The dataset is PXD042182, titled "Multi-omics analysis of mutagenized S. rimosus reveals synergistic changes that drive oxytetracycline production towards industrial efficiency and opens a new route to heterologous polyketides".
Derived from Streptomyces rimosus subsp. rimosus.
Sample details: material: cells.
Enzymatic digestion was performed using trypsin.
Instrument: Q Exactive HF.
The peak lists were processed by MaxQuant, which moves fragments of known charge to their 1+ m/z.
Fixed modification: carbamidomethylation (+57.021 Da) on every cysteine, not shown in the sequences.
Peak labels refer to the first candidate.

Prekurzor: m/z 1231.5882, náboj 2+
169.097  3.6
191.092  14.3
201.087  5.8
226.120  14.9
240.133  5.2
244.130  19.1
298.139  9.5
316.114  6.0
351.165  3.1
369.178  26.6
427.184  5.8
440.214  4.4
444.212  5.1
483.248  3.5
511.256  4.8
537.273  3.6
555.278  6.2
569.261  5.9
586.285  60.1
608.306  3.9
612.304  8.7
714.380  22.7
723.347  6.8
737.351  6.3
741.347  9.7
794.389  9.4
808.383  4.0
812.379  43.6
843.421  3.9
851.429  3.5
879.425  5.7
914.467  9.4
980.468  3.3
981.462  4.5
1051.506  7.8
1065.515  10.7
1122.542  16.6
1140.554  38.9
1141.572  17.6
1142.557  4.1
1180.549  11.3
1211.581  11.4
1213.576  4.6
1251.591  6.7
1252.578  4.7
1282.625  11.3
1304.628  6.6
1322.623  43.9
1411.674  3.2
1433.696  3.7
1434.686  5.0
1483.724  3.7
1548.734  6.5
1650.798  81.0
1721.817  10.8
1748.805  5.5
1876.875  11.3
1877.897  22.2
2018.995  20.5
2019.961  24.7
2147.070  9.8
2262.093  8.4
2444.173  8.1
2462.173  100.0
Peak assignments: 586.285: y6 | 714.380: y7 +K | 843.421: y8 +E | 914.467: y9 +A | 1140.554: y11 +PE | 1211.581: y12 +A | 1282.625: y13 +A | 1411.674: y14 +E | 1650.798: y17 +PAA | 1721.817: y18 +A | 2018.995: y21 +PAE | 2147.070: y22 +K | 2262.093: y23 +D | 201.087: b2 +AE | 316.114: b3 +D | 444.212: b4 +K | 612.304: b6 +PA | 741.347: b7 +E | 812.379: b8 +A | 980.468: b10 +PA | 1051.506: b11 +A | 1180.549: b12 +E | 1251.591: b13 +A | 1322.623: b14 +A | 1548.734: b16 +PE | 1748.805: b18 +AE | 1876.875: b19 +K | 569.261: y6-17 | 1122.542: y11-18 | 1065.515: y22-17^2 | 427.184: b4-17 | 1304.628: b14-18 | 2462.173: prec | 169.097: int. PA | 240.133: int. APA | 244.130: int. DK | 298.139: int. PAE | 369.178: int. PAEA | 440.214: int. PAAEA | 555.278: int. PEAEK
Potential peptides:
* AEDKPAEAPAAEAAPEAEKPAAEQA (prob. 99%)
Mods: none
Formula: C104H164N28O41
Calculated mass: 2461.1609 Da
Mass error: +0.4 ppm
Source protein: Small ribosomal subunit protein uS2 (rpsB, A0ABY3Z2H7)
Location: 269-293
Observed mass: 2461.162 Da